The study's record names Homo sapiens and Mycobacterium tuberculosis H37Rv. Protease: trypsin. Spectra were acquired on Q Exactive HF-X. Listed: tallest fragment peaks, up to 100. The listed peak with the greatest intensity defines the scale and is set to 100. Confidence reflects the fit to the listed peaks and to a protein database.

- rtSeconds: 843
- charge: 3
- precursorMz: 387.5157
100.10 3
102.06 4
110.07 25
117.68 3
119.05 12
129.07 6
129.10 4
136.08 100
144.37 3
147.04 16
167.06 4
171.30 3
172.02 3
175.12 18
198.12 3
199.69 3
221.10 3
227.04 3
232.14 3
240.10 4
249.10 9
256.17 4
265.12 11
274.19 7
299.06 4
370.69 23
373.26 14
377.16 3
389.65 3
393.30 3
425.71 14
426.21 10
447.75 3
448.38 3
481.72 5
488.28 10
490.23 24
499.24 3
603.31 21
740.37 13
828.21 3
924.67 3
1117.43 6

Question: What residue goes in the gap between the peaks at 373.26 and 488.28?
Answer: It works out to 115.02, which fits aspartate (D) (residue mass 115.03).

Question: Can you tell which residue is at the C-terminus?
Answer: R (arginine).

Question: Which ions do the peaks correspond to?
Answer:
175.12: y(1) +R
274.19: y(2) +V
373.26: y(3) +V
488.28: y(4) +D
603.31: y(5) +D
740.37: y(6) +H
370.69: y(6)++
499.24: y(8)++ +EQ
425.71: y(7)-H2O++
426.21: y(7)-NH3++
490.23: y(8)-H2O++
265.12: a(2)
102.06: Imm-E
110.07: Imm-H
136.08: Imm-Y

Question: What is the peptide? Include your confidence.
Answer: YEQHDDVVR - secure

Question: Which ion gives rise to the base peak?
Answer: m/z 136.08, ion Imm-Y, the immonium ion of tyrosine.

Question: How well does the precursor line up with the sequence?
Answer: The error is -0.5 ppm, given a calculated m/z of 387.5159.